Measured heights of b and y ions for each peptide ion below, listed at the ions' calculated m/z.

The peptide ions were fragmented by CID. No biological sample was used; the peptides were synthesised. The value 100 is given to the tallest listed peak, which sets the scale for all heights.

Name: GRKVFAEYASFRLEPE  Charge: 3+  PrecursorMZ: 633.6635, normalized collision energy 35
-----
245.113:19 [y2]
394.724:2 [b7++]
474.743:2 [y8++]
476.256:2 [b8++]
511.775:3 [b9++]
555.291:2 [b10++]
588.362:2 [b5]
659.399:1 [b6]
706.875:4 [b12++]
763.417:6 [b13++]
788.441:1 [b7]
790.409:3 [y6]
827.939:100 [b14++]
876.465:2 [b15++]
877.441:8 [y7]
921.481:3 [y15++]
948.479:4 [y8]
1022.542:19 [b9]
-----

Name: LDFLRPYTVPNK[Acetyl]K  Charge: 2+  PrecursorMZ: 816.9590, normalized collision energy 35
-----
317.218:10 [y2]
364.719:1 [y6++]
371.716:1 [b6++]
376.187:2 [b3]
431.261:3 [y3]
528.314:75 [y4]
572.827:3 [y9++]
627.382:7 [y5]
629.369:4 [y10++]
645.372:16 [b5]
702.904:100 [y11++]
728.430:5 [y6]
742.425:2 [b6]
743.906:13 [b12++]
760.417:4 [y12++]
905.488:5 [b7]
988.546:20 [y8]
1006.536:8 [b8]
1105.604:98 [b9]
1144.647:3 [y9]
1202.657:2 [b10]
1316.700:7 [b11]
1486.805:7 [b12]
-----

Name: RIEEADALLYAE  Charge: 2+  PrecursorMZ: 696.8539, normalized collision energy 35
-----
219.098:13 [y2]
382.161:34 [y3]
399.235:3 [b3]
449.735:6 [b8++]
495.245:34 [y4]
506.277:33 [b9++]
528.278:3 [b4]
587.809:90 [b10++]
599.315:6 [b5]
608.329:13 [y5]
623.327:100 [b11++]
679.366:56 [y6]
714.342:7 [b6]
785.379:11 [b7]
794.393:4 [y7]
865.430:4 [y8]
898.463:47 [b8]
994.473:2 [y9]
1011.547:95 [b9]
1174.610:48 [b10]
1245.647:5 [b11]
-----

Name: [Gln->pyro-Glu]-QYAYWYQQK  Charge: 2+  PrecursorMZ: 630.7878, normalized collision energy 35
-----
275.171:4 [y2]
346.140:7 [b3]
376.690:1 [y5++]
403.230:11 [y3]
458.222:9 [y6++]
509.203:48 [b4]
566.293:78 [y4]
575.272:2 [y8++]
695.282:53 [b5]
752.373:100 [y5]
858.346:17 [b6]
915.436:9 [y6]
986.473:4 [y7]
1114.463:6 [b8]
-----

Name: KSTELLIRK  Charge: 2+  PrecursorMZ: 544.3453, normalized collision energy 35
-----
216.134:3 [b2]
303.214:6 [y2]
386.258:1 [y6++]
416.298:13 [y3]
436.782:6 [y7++]
446.225:2 [b4]
471.293:23 [b8++]
480.298:100 [y8++]
529.382:13 [y4]
559.309:3 [b5]
642.466:16 [y5]
672.393:4 [b6]
771.509:9 [y6]
785.477:3 [b7]
872.556:17 [y7]
941.578:9 [b8]
959.588:39 [y8]
-----

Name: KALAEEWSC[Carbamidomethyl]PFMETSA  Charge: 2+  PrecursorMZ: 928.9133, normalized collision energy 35
-----
278.135:2 [y3]
313.223:3 [b3]
384.261:3 [b4]
407.177:5 [y4]
458.232:2 [b8++]
513.303:7 [b5]
538.218:4 [y5]
586.774:2 [b10++]
642.346:13 [b6]
660.308:5 [b11++]
685.286:6 [y6]
725.828:11 [b12++]
782.339:40 [y7]
790.350:29 [b13++]
828.425:35 [b7]
840.873:80 [b14++]
884.389:100 [b15++]
915.457:21 [b8]
942.370:8 [y8]
1029.402:11 [y9]
1075.488:33 [b9]
1172.541:3 [b10]
1215.481:10 [y10]
1319.609:88 [b11]
1344.524:3 [y11]
1450.649:13 [b12]
1473.566:2 [y12]
1544.603:4 [y13]
1579.692:7 [b13]
1657.687:1 [y14]
1728.724:3 [y15]
-----

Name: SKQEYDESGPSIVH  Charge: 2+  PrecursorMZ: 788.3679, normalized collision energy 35
-----
255.145:14 [y2]
344.193:10 [b3]
368.229:4 [y3]
455.261:14 [y4]
473.235:11 [b4]
552.314:23 [y5]
561.241:1 [b10++]
609.336:52 [y6]
616.775:2 [y11++]
636.299:18 [b5]
661.299:5 [b12++]
680.804:13 [y12++]
696.367:66 [y7]
710.833:6 [b13++]
744.852:15 [y13++]
751.326:48 [b6]
825.410:47 [y8]
880.368:26 [b7]
940.437:68 [y9]
967.400:25 [b8]
1024.422:18 [b9]
1103.500:70 [y10]
1121.475:2 [b10]
1208.507:8 [b11]
1232.543:41 [y11]
1321.591:35 [b12]
1360.602:28 [y12]
1420.659:100 [b13]
-----

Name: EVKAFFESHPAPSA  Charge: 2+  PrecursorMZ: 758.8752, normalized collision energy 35
-----
274.140:82 [y3]
345.177:6 [y4]
357.213:9 [b3]
398.185:6 [y8++]
428.250:18 [b4]
442.230:59 [y5]
538.264:6 [b9++]
545.254:9 [y10++]
575.319:18 [b5]
579.289:26 [y6]
580.772:9 [y11++]
622.309:26 [b11++]
644.820:56 [y12++]
666.321:47 [y7]
670.835:9 [b12++]
694.354:100 [y13++]
714.351:32 [b13++]
722.387:18 [b6]
795.363:35 [y8]
851.430:12 [b7]
938.462:9 [b8]
942.432:65 [y9]
1075.521:59 [b9]
1089.500:76 [y10]
1160.537:68 [y11]
1243.611:76 [b11]
1288.632:6 [y12]
-----

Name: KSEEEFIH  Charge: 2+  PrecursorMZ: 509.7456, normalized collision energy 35
-----
156.077:45 [y1]
216.134:6 [b2]
269.161:10 [y2]
345.177:3 [b3]
402.182:1 [y6++]
416.229:14 [y3]
474.219:6 [b4]
545.272:10 [y4]
603.262:9 [b5]
674.314:13 [y5]
750.330:12 [b6]
803.357:20 [y6]
863.415:100 [b7]
890.389:93 [y7]
-----

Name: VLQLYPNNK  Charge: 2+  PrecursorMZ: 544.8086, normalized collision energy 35
-----
213.160:15 [b2]
261.156:1 [y2]
318.161:1 [y5++]
341.218:42 [b3]
375.199:3 [y3]
438.732:55 [y7++]
454.302:37 [b4]
472.251:100 [y4]
495.274:8 [y8++]
617.366:68 [b5]
635.315:68 [y5]
714.419:2 [b6]
748.399:58 [y6]
876.457:38 [y7]
942.504:3 [b8]
-----

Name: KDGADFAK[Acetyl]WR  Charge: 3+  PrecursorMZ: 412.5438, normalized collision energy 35
-----
175.119:7 [y1]
181.103:3 [y2++]
244.129:2 [b2]
266.156:27 [y3++]
301.674:24 [y4++]
317.645:7 [b6++]
353.164:62 [b7++]
361.198:69 [y2]
372.188:2 [b4]
375.208:11 [y5++]
432.722:1 [y6++]
438.217:44 [b8++]
487.215:18 [b5]
496.751:2 [y8++]
531.304:100 [y3]
554.265:3 [y9++]
602.341:16 [y4]
634.283:34 [b6]
705.320:8 [b7]
875.426:3 [b8]
-----